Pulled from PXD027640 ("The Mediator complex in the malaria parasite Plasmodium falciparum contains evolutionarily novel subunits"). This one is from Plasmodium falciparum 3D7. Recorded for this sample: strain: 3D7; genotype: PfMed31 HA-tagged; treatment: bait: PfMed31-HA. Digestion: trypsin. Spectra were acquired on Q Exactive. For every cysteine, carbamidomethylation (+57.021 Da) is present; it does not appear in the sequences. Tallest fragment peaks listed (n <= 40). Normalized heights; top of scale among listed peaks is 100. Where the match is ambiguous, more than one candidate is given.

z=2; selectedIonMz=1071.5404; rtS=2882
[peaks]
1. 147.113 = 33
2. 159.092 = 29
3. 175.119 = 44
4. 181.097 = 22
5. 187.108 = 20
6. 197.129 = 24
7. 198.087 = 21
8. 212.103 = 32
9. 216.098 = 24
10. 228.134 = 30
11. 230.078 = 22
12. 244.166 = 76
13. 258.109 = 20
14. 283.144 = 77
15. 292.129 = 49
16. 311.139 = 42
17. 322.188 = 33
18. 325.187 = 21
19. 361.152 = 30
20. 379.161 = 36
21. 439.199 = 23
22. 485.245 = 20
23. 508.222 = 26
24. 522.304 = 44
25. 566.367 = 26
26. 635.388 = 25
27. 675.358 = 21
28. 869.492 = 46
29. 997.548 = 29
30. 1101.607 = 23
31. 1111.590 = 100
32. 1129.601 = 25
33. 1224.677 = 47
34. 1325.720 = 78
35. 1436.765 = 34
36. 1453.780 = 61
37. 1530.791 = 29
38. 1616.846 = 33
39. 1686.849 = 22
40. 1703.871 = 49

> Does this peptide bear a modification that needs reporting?
None.

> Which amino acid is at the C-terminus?
Arginine (R)

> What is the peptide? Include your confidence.
FYQSYQTLNQSFLSIFR, high, 99%

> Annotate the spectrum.
175.119 y1, 198.087 internal QS-H2O, 216.098 internal QS, 228.134 internal LN, 283.144 a2, 292.129 internal YQ, 311.139 b2, 322.188 y2, 361.152 internal YQS-H2O, 379.161 internal YQS, 439.199 b3, 508.222 b4-H2O, 522.304 y4, 635.388 y5, 869.492 y7, 997.548 y8, 1111.590 y9, 1224.677 y10, 1325.720 y11, 1436.765 y12-NH3, 1453.780 y12, 1616.846 y13, 1686.849 y14-NH3, 1703.871 y14